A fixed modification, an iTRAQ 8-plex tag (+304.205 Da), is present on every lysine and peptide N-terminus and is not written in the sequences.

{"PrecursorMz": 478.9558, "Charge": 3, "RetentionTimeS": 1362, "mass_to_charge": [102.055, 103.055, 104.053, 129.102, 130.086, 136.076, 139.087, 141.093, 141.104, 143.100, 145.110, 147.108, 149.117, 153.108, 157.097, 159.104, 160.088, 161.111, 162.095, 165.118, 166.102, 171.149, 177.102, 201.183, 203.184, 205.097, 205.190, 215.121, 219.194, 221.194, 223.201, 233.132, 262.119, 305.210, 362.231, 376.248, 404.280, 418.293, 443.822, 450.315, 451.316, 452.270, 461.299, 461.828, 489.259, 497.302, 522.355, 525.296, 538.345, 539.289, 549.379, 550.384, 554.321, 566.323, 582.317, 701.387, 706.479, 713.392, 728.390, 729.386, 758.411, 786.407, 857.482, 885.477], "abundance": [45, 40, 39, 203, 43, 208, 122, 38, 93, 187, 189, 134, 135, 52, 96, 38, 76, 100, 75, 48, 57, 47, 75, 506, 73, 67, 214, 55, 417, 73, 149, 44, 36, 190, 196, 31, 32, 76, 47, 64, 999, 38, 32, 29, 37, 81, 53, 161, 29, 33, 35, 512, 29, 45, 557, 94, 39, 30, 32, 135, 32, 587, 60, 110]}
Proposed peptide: GYGFGVVK 99%
Mods: only the fixed ones; Chemical formula: C54[13C]14H107N15[15N]2O16; Precursor mass error: -2.5 ppm; Backbone bonds with an ion: 7 of 7; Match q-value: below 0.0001; Neutral mass: 1433.846 Da
Fragment annotation: 451.316 y1+; 786.407 b5+; 582.317 b3+; 550.384 y2+; 136.076 imm(Y); 129.102 internal GV-CO; 362.231 b1+; 305.210 tag ion; 525.296 b2+; 729.386 b4+; 885.477 b6+; 157.097 internal GV; 701.387 a4+; 497.302 a2+; 177.102 internal GF-CO; 205.097 internal GF; 857.482 a6+; 706.479 y4+; 262.119 internal GFG; 758.411 a5+; 554.321 a3+

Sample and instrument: The sample was sourced from Acanthochromis polyacanthus. Proteolysis: trypsin. Which instrument? Q Exactive HF.